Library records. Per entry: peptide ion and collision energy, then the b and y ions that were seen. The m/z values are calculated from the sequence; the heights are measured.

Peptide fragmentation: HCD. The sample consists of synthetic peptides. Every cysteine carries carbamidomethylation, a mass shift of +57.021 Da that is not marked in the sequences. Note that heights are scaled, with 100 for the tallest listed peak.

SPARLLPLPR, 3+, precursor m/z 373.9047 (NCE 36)
175.1190=33% "y1"
185.0921=4% "b2"
206.6188=12% "b4^2"
241.6579=5% "y4^2"
263.1608=3% "b5^2"
272.1717=65% "y2"
368.2292=4% "b7^2"
385.2558=16% "y3"
412.2303=47% "b4"
432.7925=2% "y7^2"
468.3111=20% "y8^2"
482.3085=100% "y4"
516.8375=13% "y9^2"
525.3143=20% "b5"
595.3926=5% "y5"
638.3984=11% "b6"
708.4767=7% "y6"

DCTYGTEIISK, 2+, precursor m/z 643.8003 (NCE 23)
147.1128=5% "y1"
234.1448=26% "y2"
276.0649=66% "b2"
347.2289=15% "y3"
377.1125=30% "b3"
455.7477=3% "y8^2"
460.3130=7% "y4"
506.2715=3% "y9^2"
540.1759=5% "b4"
586.2868=8% "y10^2"
597.1973=3% "b5"
690.4033=14% "y6"
747.4247=92% "y7"
827.2876=2% "b7"
910.4880=78% "y8"
940.3717=5% "b8"
1011.5357=100% "y9"
1053.4557=5% "b9"

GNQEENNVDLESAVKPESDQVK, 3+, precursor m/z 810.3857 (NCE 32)
147.1128=13% "y1"
172.0717=24% "b2"
246.1812=8% "y2"
300.1302=19% "b3"
374.2398=11% "y3"
401.7007=4% "y7^2"
429.1729=11% "b4"
465.7482=9% "y8^2"
489.2667=2% "y4"
515.2824=2% "y9^2"
550.8010=2% "y10^2"
558.2155=4% "b5"
576.2988=11% "y5"
594.3170=15% "y11^2"
658.8383=10% "y12^2"
705.3414=3% "y6"
715.3803=17% "y13^2"
772.8937=45% "y14^2"
802.3941=100% "y7"
814.3815=4% "b15^2"
822.4280=26% "y15^2"
879.4494=17% "y16^2"
930.4891=30% "y8"
936.4709=20% "y17^2"
1000.9922=21% "y18^2"
1029.5575=14% "y9"
1065.5134=15% "y19^2"
1100.5946=9% "y10"
1129.5427=2% "y20^2"
1187.6266=20% "y11"
1316.6692=12% "y12"
1429.7533=6% "y13"
1544.7803=10% "y14"

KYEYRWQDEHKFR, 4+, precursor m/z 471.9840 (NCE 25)
294.1743=28% "y4^2"
322.1874=11% "y2"
358.6956=33% "y5^2"
450.2823=11% "y3"
488.9092=22% "y10^3"
531.9234=17% "y11^3"
585.2723=39% "b8^2"
586.2778=100% "y12^3"
649.7936=6% "b9^2"

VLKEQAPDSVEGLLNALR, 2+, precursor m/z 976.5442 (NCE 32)
175.1190=13% "y1"
213.1598=6% "b2"
288.2030=3% "y2"
341.2547=6% "b3"
359.2401=4% "y3"
470.2973=22% "b4"
473.2831=7% "y4"
586.3671=7% "y5"
598.3559=13% "b5"
669.3930=28% "b6"
699.4512=2% "y6"
756.4727=19% "y7"
766.4457=1% "b7"
870.4680=29% "y16^2"
881.4727=3% "b8"
885.5153=12% "y8"
927.0100=4% "y17^2"
984.5837=5% "y9"
1067.5731=1% "b10"
1071.6157=21% "y10"
1186.6426=4% "y11"
1196.6157=4% "b11"
1283.6954=100% "y12"
1354.7325=31% "y13"
1479.8053=1% "b14"
1482.7911=17% "y14"
1593.8483=4% "b15"
1611.8336=13% "y15"
1739.9286=2% "y16"

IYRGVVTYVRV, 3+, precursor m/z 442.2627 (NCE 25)
118.0863=10% "y1"
268.6632=3% "y4^2"
295.1765=7% "b5^2"
319.1870=16% "y5^2"
344.7107=5% "b6^2"
373.2558=9% "y3"
395.2345=5% "b7^2"
433.2558=4% "b3"
490.2773=4% "b4"
524.8167=9% "y9^2"
536.3191=48% "y4"
589.3456=61% "b5"
604.3510=4% "b10^2"
606.3484=72% "y10^2"
637.3668=100% "y5"
688.4141=20% "b6"
736.4352=13% "y6"
789.4617=3% "b7"

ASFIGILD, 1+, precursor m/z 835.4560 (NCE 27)
134.0448=7% "y1"
247.1288=11% "y2"
306.1448=12% "b3"
419.2289=20% "b4"
476.2504=66% "b5"
530.3184=21% "y5"
589.3344=100% "b6"
702.4185=49% "b7"

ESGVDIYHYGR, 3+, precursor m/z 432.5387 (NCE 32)
175.1190=16% "y1"
217.0819=4% "b2"
232.1404=20% "y2"
266.6350=74% "y4^2"
348.1666=79% "y5^2"
373.1718=1% "b4"
395.2037=82% "y3"
404.7086=27% "y6^2"
462.2221=100% "y7^2"
511.7563=14% "y8^2"
532.2626=98% "y4"
540.2671=20% "y9^2"
583.7831=3% "y10^2"
695.3260=95% "y5"
808.4100=12% "y6"
923.4370=25% "y7"

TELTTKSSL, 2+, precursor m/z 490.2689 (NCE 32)
132.1019=6% "y1"
219.1339=4% "y2"
231.0975=100% "b2"
306.1660=2% "y3"
344.1816=6% "b3"
434.2609=22% "y4"
445.2293=2% "b4"
535.3086=27% "y5"
636.3563=40% "y6"
749.4404=39% "y7"
761.4039=1% "b7"
878.4829=3% "y8"

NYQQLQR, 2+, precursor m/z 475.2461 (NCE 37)
175.1190=47% "y1"
278.1135=11% "b2"
303.1775=29% "y2"
406.1721=8% "b3"
416.2616=34% "y3"
544.3202=75% "y4"
672.3787=100% "y5"
835.4421=10% "y6"

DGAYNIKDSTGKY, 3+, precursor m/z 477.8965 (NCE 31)
173.0557=93% "b2"
182.0812=68% "y1"
234.6263=2% "y4^2"
244.0928=28% "b3"
278.1423=2% "y5^2"
310.1761=23% "y2"
367.1976=20% "y3"
399.7032=16% "y7^2"
407.1561=2% "b4"
456.2453=17% "y8^2"
468.2453=13% "y4"
513.2667=68% "y9^2"
521.1990=2% "b5"
555.2773=18% "y5"
594.7984=100% "y10^2"
630.3170=33% "y11^2"
658.8277=21% "y12^2"
670.3043=36% "y6"
762.3781=2% "b7"
798.3992=33% "y7"
911.4833=13% "y8"
1025.5262=7% "y9"

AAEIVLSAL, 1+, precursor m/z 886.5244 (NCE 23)
272.1241=8% "b3"
290.1711=3% "y3"
385.2082=38% "b4"
403.2551=7% "y4"
484.2766=100% "b5"
502.3235=15% "y5"
597.3607=82% "b6"
615.4076=4% "y6"
684.3926=58% "b7"
755.4298=60% "b8"